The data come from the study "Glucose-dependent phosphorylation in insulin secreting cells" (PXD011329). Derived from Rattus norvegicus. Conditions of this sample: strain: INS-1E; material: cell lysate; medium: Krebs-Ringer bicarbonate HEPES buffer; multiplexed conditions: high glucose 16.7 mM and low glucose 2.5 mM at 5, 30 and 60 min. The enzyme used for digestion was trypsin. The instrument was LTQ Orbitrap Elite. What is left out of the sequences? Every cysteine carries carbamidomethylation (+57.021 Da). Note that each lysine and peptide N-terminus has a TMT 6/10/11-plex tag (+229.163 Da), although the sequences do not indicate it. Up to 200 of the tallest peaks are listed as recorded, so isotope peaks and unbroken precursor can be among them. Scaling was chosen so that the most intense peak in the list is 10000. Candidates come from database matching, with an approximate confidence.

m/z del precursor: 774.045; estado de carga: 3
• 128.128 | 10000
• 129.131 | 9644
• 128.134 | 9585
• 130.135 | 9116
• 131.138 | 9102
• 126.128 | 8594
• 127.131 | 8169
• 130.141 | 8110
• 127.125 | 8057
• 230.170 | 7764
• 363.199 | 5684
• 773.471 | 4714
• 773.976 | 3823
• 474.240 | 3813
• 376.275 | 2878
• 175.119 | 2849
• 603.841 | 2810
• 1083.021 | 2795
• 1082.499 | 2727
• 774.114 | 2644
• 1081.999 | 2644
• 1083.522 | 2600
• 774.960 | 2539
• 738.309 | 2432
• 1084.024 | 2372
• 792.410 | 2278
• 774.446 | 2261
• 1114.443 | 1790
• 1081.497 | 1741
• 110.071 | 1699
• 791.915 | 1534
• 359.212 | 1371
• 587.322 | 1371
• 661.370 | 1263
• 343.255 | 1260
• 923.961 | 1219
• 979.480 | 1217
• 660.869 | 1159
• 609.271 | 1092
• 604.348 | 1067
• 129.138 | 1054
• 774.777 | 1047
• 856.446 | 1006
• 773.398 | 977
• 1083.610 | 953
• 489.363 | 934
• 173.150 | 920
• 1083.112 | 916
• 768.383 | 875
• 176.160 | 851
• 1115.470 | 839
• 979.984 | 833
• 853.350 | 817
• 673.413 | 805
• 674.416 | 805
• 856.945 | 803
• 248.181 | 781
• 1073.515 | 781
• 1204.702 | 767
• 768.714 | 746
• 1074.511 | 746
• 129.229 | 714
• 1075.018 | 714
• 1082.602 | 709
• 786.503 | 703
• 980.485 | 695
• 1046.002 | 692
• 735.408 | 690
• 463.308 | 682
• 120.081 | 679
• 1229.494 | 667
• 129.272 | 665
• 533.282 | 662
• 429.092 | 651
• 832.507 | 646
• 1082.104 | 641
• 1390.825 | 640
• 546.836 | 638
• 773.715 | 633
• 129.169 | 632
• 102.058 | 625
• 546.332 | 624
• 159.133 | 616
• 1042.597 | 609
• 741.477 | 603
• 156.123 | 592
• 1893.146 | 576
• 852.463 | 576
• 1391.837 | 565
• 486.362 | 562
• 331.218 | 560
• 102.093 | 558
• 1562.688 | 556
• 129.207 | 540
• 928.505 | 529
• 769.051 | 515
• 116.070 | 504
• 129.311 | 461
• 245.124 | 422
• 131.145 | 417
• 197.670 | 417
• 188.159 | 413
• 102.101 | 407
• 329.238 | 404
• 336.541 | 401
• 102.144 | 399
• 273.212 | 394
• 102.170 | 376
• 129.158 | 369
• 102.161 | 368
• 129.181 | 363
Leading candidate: EDIFKDNFDEMDTSR (0.99)
Theoretical neutral mass: 2319.1095 Da
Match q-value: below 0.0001
From protein: Tubulin gamma-1 chain (Tubg1, P83888)
Position in protein: 411-425
Taxon: Rattus norvegicus
Neutral mass: 2319.113 Da
Assignments: F immonium 120.081; reporter ion 126.128; reporter ion 127.125; reporter ion 127.131; reporter ion 128.128; reporter ion 128.134; reporter ion 129.131; reporter ion 129.138; reporter ion 130.135; reporter ion 130.141; reporter ion 131.138; reporter ion 131.145; y1 175.119; cleaved tag 230.170; y2-NH3 245.124; a1 331.218; b1 359.212; y3 363.199; b2 474.240; b5++ 546.332; b5++ 13C 546.836; b3 587.322; b6++ 603.841; b6++ 13C 604.348; y5 609.271; b7++ 660.869; b7++ 13C 661.370; y6 738.309; precursor-NH3+++ 768.383; precursor-NH3+++ 13C 768.714; precursor-NH3+++ 13C2 769.051; b9++ 791.915; b9++ 13C 792.410; y7 853.350; b10++ 856.446; b10++ 13C 856.945; y13++ 923.961; b12++ 979.480; b12++ 13C 979.984; b12++ 13C2 980.485; b14++ 1073.515; y9 1114.443; y10 1229.494